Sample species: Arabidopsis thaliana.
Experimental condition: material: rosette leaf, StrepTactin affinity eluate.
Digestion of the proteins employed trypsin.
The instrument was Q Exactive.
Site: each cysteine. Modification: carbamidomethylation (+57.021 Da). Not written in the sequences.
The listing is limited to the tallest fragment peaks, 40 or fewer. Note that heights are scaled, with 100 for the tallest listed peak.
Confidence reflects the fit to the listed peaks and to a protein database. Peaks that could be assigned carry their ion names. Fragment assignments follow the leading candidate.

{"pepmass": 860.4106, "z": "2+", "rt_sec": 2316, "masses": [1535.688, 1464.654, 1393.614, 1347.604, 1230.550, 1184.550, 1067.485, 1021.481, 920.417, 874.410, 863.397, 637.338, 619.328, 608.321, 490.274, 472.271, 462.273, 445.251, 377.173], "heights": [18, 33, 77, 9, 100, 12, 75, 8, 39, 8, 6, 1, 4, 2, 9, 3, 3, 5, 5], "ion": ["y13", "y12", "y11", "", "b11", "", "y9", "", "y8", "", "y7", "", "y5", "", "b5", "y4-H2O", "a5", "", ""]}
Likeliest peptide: ALAAYYFGS(+27.99)EEAMIR
Confidence: 85%
Lower-ranked matches: none found
Modifications: formylation on S9; Chemical formula: C78H114N18O24S; Monoisotopic mass: 1718.7974 Da; Precursor mass error: +5.4 ppm; Cleavages seen: 9 of 14; Neutral mass: 1718.807 Da; Order not fixed by the main ion series: A1-L2, S9-E10, A12-R15